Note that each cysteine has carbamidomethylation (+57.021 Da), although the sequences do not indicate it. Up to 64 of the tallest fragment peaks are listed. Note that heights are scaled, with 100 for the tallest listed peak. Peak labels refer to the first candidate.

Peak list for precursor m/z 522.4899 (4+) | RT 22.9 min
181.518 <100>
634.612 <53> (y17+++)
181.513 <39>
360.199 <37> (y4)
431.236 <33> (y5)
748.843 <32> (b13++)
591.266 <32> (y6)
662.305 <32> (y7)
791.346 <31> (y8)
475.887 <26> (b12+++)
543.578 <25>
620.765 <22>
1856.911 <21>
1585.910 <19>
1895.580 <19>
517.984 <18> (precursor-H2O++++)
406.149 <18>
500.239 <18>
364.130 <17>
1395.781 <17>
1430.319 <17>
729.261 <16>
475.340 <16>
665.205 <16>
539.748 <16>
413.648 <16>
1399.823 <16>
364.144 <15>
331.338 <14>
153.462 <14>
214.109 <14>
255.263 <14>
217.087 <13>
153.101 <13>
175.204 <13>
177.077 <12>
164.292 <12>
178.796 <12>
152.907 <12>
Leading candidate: GKVAFHLDCHMEACAGGAR, probability 0.90
Intensity explained: 33% | Source protein: TOG domain-containing protein (CHLRE_06g278219v5, A0A2K3DP87) | Taxon: Chlamydomonas reinhardtii | Neutral mass: 2085.930 Da

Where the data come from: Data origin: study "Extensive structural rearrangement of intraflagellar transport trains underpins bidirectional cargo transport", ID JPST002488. The sample under study is from Chlamydomonas reinhardtii. Experimental condition: strain: CC-4422 (dhc1b-3, mt+); genotype: dhc1b-3 temperature-sensitive dynein-2 heavy chain mutant; material: cilia; treatment: 34 °C for 10 hours, in situ DSSO cross-linking; medium: Tris-acetate-phosphate (TAP); extract: DSSO cross-linked peptides, size exclusion chromatography fraction; fraction: SEC C4. Enzymatic digestion was performed using trypsin. Which instrument? Orbitrap Eclipse.